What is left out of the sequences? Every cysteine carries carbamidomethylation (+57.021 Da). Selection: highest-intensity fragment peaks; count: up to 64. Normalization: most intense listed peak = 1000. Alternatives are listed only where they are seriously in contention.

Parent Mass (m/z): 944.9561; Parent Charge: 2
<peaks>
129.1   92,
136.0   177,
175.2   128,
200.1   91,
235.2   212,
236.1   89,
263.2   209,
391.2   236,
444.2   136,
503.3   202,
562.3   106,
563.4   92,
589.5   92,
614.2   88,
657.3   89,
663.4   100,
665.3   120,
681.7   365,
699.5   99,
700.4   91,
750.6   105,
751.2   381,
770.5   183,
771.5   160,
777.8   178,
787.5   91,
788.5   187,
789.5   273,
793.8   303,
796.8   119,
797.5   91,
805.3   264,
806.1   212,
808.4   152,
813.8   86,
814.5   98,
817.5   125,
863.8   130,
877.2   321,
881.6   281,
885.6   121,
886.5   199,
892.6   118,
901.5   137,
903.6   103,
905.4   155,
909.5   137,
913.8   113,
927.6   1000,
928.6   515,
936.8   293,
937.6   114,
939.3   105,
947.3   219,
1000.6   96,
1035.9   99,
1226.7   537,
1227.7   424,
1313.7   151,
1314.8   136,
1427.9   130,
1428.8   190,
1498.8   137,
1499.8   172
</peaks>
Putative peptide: YVQANSPETEAHADKTK - firm, 99%
Mods: none
Chemical formula: C80H125N23O30
Theoretical neutral mass: 1887.8963 Da
Error: +0.7 ppm
Protein: Toxolysin TLN4 (TLN4, S8GMZ4)
Organism: Toxoplasma gondii
Neutral mass: 1887.898 Da
Residues the ladder does not order: Y1-V2, P7-E8, T9-E10, A13-K17
Fragment ions:
- 1226.7: y11+
- 1227.7: y11+ isotope
- 881.6: y8-H2O+
- 391.2: b3+
- 235.2: a2+
- 263.2: b2+
- 770.5: y7+
- 1313.7: y12+
- 1498.8: y14+
- 1314.8: y12+ isotope
- 444.2: b4-H2O+
- 1427.9: y13+
- 562.3: y5+
- 663.4: b6+
- 699.5: y6+
- 1000.6: y9+
- 129.1: y1-H2O+
- 657.3: y12++
- 614.2: y11++

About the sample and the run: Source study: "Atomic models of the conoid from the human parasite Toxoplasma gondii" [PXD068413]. Sample source (organism): Toxoplasma gondii. Cryo-EM structures of the Toxoplasma gondii conoid complexes were determined and conoid proteins identified. Proteomics of isolated conoid preparations (gel-separated, pooled sections) supported protein identification; a single run is deposited. Digest: trypsin. The spectra were recorded on Orbitrap Eclipse. Fragment masses are of low resolution, good to about 0.5 m/z.